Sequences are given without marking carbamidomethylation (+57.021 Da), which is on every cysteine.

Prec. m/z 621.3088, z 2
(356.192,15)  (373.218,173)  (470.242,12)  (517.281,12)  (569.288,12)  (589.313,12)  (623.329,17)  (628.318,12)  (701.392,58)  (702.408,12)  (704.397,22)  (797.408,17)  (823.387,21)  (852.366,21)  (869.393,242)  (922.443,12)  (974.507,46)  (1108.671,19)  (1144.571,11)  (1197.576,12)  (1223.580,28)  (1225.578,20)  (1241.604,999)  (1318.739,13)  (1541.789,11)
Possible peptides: {"RYFTWDPTR": "90%"}
Elemental formula: C58H80N16O15 | Mass error: +3.3 ppm | Protein's organism: Mus musculus | Order not fixed by the main ion series: R1-Y2, F3-D6, P7-R9
Annotation:
y3-NH3	356.192
y3	373.218
y4-H2O	470.242
b6-NH3	852.366
b6	869.393
y7	922.443
prec	1241.604

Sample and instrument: The analysed material came from Mus musculus. Sample conditions: treatment: proximity-dependent biotinylation of Lima1 interactors; extract: anti-biotin antibody enrichment of biotinylated peptides. Enzyme used for proteolysis: trypsin. MS instrument: timsTOF Pro. The software merged each recognised isotope cluster into one peak at charge 1.